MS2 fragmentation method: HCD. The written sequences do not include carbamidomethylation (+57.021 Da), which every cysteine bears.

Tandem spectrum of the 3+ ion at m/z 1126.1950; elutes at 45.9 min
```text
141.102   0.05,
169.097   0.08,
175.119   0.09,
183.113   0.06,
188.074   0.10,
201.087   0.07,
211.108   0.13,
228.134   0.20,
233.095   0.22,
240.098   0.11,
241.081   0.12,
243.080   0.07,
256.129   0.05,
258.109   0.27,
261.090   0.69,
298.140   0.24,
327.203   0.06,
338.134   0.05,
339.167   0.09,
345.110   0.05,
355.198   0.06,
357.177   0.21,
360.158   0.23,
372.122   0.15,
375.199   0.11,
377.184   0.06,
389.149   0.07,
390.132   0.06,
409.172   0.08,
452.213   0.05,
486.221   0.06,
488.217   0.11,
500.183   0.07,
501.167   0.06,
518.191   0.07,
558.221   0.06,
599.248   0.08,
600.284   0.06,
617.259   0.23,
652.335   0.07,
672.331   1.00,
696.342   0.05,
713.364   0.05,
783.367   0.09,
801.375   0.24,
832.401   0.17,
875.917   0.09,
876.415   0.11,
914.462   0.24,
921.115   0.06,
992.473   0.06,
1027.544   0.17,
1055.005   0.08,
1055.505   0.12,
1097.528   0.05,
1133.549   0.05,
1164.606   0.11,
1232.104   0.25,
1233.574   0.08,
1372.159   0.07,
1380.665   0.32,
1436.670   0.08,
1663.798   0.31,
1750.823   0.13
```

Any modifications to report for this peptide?
No, none.

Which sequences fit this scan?
MEVQEPAEPTGVNMLSPGESEHLLEPAEAER (0.99)

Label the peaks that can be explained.
y1 175.119
y3 375.199
y6 672.331
y7 801.375
y8 914.462
y9 1027.544
y10 1164.606
y12 1380.665
y15 1663.798
y15^2+ 832.401
y16 1750.823
y16^2+ 875.917
y19^2+ 1055.005
y23^2+ 1232.104
b2 261.090
b3 360.158
b4 488.217
b5 617.259
y7-H2O 783.367
y26-NH3^2+ 1372.159
y27-NH3^2+ 1436.670
b2-H2O 243.080
b5-H2O 599.248
a2 233.095
internal PA-CO 141.102
internal PA 169.097
internal AE 201.087
internal VQ 228.134
internal QE-H2O 240.098
internal PTG 256.129
internal QE 258.109
internal EPA 298.140
internal EVQ-H2O 339.167
internal PTGV 355.198
internal EVQ 357.177
internal EVQE 486.221
internal PTGVNM 600.284
y16^2+ 13C 876.415
y19^2+ 13C 1055.505

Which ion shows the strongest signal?
m/z 672.331 corresponds to y6, i.e. the last 6 residues (PAEAER), charge 1+.